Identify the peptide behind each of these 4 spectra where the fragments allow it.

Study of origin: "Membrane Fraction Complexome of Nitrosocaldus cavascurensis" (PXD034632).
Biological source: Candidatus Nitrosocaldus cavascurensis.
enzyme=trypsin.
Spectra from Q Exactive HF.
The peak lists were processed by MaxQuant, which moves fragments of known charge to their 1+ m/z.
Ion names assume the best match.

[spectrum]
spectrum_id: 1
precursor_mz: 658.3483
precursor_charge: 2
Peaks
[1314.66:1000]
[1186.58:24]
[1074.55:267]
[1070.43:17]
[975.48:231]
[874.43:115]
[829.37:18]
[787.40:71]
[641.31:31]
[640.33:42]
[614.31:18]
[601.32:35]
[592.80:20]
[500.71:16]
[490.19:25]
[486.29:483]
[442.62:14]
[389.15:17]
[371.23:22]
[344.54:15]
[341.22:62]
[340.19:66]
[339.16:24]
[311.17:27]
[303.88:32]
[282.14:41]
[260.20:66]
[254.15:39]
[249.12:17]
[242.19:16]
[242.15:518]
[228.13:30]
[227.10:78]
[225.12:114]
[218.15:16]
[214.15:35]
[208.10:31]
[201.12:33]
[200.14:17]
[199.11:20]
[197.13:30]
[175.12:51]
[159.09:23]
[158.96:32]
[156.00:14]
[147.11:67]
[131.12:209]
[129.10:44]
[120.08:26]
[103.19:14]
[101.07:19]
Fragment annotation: 147.11: y1; 260.20: y2; 486.29: y4; 601.32: y5; 787.40: y6; 874.43: y7; 975.48: y8; 1074.55: y9; 242.15: b2; 341.22: b3; 129.10: y1-H2O; 242.19: y2-H2O; 371.23: y3-H2O; 592.80: y10-H2O++; 225.12: b2-NH3; 214.15: a2; 199.11: internal PE-CO; 200.14: internal QV-CO; 201.12: internal VT; 227.10: internal PE; 228.13: internal QV; 340.19: internal PEI; 389.15: internal SWD; 490.19: internal TSWD; 101.07: Q immonium; 159.09: W immonium
Match: LQVTSWDPEIK
Confidence: 0.99
PTMs: none | Monoisotopic mass: 1314.6820 Da | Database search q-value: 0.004 | Protein match: Putative Surface associated S-layer protein (NCAV_0187, A0A2K5AP30) | Species: Candidatus Nitrosocaldus

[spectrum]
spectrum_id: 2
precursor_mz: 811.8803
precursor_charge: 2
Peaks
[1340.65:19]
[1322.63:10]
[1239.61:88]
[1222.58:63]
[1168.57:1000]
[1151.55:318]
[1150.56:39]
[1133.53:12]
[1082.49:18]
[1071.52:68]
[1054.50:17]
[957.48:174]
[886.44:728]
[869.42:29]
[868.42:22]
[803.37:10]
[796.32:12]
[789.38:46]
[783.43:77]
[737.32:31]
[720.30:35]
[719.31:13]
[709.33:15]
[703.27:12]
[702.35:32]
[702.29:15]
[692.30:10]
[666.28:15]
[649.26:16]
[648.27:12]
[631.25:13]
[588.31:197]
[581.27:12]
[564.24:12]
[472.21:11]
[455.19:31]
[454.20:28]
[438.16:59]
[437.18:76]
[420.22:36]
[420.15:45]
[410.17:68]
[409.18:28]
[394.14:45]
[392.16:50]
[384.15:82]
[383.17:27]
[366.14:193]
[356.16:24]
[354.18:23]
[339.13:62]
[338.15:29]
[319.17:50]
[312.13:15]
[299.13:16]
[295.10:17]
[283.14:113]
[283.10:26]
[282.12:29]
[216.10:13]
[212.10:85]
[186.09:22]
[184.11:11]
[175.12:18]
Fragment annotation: 175.12: y1; 319.17: y3; 420.22: y4; 588.31: y6; 702.35: y7; 789.38: y8; 886.44: y9; 957.48: y10; 1071.52: y11; 1168.57: y12; 1239.61: y13; 1340.65: y14; 186.09: b2; 283.10: b3; 384.15: b4; 455.19: b5; 666.28: b7; 737.32: b8; 868.42: y9-H2O; 869.42: y9-NH3; 1054.50: y11-NH3; 1150.56: y12-H2O; 1151.55: y12-NH3; 1222.58: y13-NH3; 1322.63: y14-H2O; 366.14: b4-H2O; 437.18: b5-H2O; 438.16: b5-NH3; 648.27: b7-H2O; 649.26: b7-NH3; 719.31: b8-H2O; 720.30: b8-NH3; 356.16: a4; 709.33: a8; 803.37: p-NH3++; 184.11: internal PN-CO; 212.10: internal PN; 283.14: internal APN; 354.18: internal APNA; 581.27: internal PNAPSN
Match: ANN(-17.03)TAPNAPSNPATGSR
Confidence: 0.80
Alternative assignments: AN(-17.03)NTAPNAPSNPATGSR [0.05]
Protein match: Putative Surface associated S-layer protein (NCAV_0187, A0A2K5AP30) | Species: Candidatus Nitrosocaldus

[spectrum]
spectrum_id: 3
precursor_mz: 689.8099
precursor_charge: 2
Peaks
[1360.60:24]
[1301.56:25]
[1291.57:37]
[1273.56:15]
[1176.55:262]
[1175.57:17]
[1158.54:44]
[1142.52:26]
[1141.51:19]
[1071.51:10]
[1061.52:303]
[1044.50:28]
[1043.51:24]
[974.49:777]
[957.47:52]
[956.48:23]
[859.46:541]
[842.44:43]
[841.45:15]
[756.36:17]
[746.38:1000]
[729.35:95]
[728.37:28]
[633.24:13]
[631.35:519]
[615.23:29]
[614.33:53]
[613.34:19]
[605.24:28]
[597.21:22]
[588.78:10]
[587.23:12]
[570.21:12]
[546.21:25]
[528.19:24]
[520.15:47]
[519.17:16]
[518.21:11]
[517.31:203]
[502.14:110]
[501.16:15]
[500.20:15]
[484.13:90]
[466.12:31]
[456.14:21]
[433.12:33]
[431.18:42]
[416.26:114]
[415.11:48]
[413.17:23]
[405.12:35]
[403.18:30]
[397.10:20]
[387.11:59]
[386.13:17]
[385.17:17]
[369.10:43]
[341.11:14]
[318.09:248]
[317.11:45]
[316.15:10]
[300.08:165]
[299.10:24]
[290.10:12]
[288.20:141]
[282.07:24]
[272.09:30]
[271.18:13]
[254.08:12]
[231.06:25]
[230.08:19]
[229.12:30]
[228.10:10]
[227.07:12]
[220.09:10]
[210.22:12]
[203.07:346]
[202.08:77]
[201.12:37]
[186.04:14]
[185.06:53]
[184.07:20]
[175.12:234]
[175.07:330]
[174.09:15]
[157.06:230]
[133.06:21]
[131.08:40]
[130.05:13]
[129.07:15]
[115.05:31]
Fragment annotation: 175.12: y1; 288.20: y2; 416.26: y3; 517.31: y4; 631.35: y5; 746.38: y6; 859.46: y7; 974.49: y8; 1061.52: y9; 1176.55: y10; 588.78: y10++; 1291.57: y11; 203.07: b2; 318.09: b3; 405.12: b4; 520.15: b5; 633.24: b6; 271.18: y2-NH3; 613.34: y5-H2O; 614.33: y5-NH3; 728.37: y6-H2O; 729.35: y6-NH3; 841.45: y7-H2O; 842.44: y7-NH3; 956.48: y8-H2O; 957.47: y8-NH3; 1043.51: y9-H2O; 1044.50: y9-NH3; 1158.54: y10-H2O; 1273.56: y11-H2O; 185.06: b2-H2O; 300.08: b3-H2O; 387.11: b4-H2O; 502.14: b5-H2O; 615.23: b6-H2O; 175.07: a2; 290.10: a3; 605.24: a6; 201.12: internal DL-CO; 202.08: internal DN-CO; 229.12: internal DL; 230.08: internal DN; 231.06: internal DN(+0.98); 316.15: internal SDL; 431.18: internal N(+0.98)SDL; 433.12: internal DN(+0.98)SD
Match: SDN(+0.98)SDLDNTQIR
Confidence: 0.99
PTMs: deamidation on N3 | Monoisotopic mass: 1377.6008 Da | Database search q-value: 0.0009 | Protein match: Putative Surface associated S-layer protein (NCAV_0187, A0A2K5AP30) | Species: Candidatus Nitrosocaldus

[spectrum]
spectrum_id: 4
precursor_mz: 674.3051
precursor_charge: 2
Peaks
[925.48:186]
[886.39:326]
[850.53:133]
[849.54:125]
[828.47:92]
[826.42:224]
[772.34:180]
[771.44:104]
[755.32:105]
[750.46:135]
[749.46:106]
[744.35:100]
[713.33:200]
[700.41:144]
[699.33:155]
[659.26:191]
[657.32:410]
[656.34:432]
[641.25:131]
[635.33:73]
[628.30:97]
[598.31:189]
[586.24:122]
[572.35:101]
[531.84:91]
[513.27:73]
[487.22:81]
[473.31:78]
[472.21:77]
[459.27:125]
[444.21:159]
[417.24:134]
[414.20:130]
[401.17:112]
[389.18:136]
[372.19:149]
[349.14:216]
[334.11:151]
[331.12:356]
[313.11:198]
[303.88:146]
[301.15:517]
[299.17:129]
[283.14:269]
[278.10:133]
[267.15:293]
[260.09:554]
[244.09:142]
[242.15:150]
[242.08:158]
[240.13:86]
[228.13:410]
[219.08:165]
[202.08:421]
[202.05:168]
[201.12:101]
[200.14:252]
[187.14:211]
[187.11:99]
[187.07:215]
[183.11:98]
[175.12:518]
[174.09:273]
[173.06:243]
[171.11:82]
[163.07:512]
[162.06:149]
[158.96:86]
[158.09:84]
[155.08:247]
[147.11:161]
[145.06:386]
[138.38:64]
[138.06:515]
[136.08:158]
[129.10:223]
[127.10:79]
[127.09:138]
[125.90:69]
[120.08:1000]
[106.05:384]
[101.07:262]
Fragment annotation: 106.05: y1; 163.07: y2; 278.10: y3; 349.14: y4; 202.08: b2; 301.15: b3; 372.19: b4; 487.22: b5; 659.26: b7; 772.34: b8; 886.39: b9; 145.06: y2-H2O; 260.09: y3-H2O; 331.12: y4-H2O; 444.21: y5-H2O; 283.14: b3-H2O; 641.25: b7-H2O; 755.32: b8-NH3; 174.09: a2; 244.09: internal ADG; 299.17: internal NIA; 401.17: internal VADD; 414.20: internal NIAD
Match: NSVADDGINIADGS
Confidence: 0.99
PTMs: none | Monoisotopic mass: 1346.5950 Da | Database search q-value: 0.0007 | Protein match: Putative Surface associated S-layer protein (NCAV_0187, A0A2K5AP30) | Species: Candidatus Nitrosocaldus